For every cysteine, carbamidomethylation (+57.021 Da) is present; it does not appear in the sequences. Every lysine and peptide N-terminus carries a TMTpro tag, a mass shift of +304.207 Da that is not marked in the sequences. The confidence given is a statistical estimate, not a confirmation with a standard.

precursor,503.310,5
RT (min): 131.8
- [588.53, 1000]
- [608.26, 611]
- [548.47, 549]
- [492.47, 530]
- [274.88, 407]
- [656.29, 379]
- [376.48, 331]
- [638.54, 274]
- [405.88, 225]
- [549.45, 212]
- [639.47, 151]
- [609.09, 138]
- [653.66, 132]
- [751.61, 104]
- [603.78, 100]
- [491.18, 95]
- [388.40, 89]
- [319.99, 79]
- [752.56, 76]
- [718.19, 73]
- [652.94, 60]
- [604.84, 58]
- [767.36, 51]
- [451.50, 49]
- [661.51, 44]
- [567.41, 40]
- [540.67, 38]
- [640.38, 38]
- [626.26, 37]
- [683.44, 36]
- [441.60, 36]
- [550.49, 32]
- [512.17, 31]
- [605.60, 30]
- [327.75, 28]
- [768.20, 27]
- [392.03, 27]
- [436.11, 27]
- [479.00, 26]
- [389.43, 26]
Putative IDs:
#1 VYALPEDLVEVKPK (99%)
Intensity explained: 33%
Cleavages seen: 7 of 13
Fragment ions: 451.50 (y1); 548.47 (y2); 274.88 (y2^2); 491.18 (y3^2); 567.41 (b2); 638.54 (b3); 751.61 (b4); 603.78 (b8^2); 376.48 (a1); 639.47 (b3 isotope)

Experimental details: The sample derives from Homo sapiens. Conditions of this sample: strain: HEK293T; material: cell lysate, soluble fraction after heating; treatment: thermal gradient 42-62 °C (PISA). Proteolytic enzyme: trypsin. Peptides were fragmented with CID and the spectra were recorded on Orbitrap Eclipse. Fragment masses are of low resolution, good to about 0.5 m/z.